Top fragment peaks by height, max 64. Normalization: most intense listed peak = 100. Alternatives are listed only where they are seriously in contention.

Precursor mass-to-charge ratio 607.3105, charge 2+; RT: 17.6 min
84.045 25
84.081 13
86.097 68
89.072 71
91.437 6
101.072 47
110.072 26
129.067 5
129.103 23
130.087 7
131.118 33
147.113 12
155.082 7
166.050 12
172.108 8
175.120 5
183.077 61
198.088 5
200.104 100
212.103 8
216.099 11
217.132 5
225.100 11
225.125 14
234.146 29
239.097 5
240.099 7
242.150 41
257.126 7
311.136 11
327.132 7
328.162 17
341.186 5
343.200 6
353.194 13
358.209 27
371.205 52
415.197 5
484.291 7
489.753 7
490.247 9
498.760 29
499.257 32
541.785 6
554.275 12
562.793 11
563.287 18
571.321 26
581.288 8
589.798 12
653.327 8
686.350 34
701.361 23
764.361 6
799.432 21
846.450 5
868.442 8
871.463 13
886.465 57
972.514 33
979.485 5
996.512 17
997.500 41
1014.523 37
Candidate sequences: {"AQQSLN[Deamidated]SIHSK": "very high, 99%"}
Modifications: deamidation on N6; Molecular formula: C50H84N16O19; Calculated mass: 1212.6099 Da; Matched intensity: 68%; Bond coverage: 9 of 10; Observed mass: 1212.606 Da; Order not fixed by the main ion series: A1-Q2
Marked peaks:
84.045 25 imm(Q-NH3)
84.081 13 imm(K-NH3)
86.097 68 imm(L/I)
89.072 71 ?
91.437 6 ?
101.072 47 imm(Q)
110.072 26 imm(H)
129.067 5 ?
129.103 23 y1-H2O
130.087 7 y1-NH3
131.118 33 ?
147.113 12 y1
155.082 7 ?
166.050 12 ?
172.108 8 a2
175.120 5 ?
183.077 61 b2-NH3
198.088 5 internal QS-H2O
200.104 100 b2
212.103 8 ?
216.099 11 internal QS
217.132 5 ?
225.100 11 internal HS
225.125 14 ?
234.146 29 y2
239.097 5 ?
240.099 7 ?
242.150 41 ?
257.126 7 internal QQ
311.136 11 b3-NH3
327.132 7 ?
328.162 17 b3
341.186 5 ?
343.200 6 ?
353.194 13 y3-H2O
358.209 27 ?
371.205 52 y3
415.197 5 b4
484.291 7 y4
489.753 7 ?
490.247 9 ?
498.760 29 y9-H2O++
499.257 32 y9-NH3++
541.785 6 ?
554.275 12 ?
562.793 11 y10-H2O++
563.287 18 y10-NH3++
571.321 26 y5
581.288 8 ?
589.798 12 ?
653.327 8 ?
686.350 34 y6
701.361 23 ?
764.361 6 ?
799.432 21 y7
846.450 5 ?
868.442 8 ?
871.463 13 ?
886.465 57 y8
972.514 33 ?
979.485 5 ?
996.512 17 y9-H2O
997.500 41 y9-NH3
1014.523 37 y9

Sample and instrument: The sample derives from Mus musculus. Conditions of this sample: strain: B16F10; material: cells; genotype: stable expression of TurboID-MFN2; extract: streptavidin pull-down of biotinylated proteins. Digestion protease: trypsin. The spectra come from Q Exactive, and fragmentation was by HCD.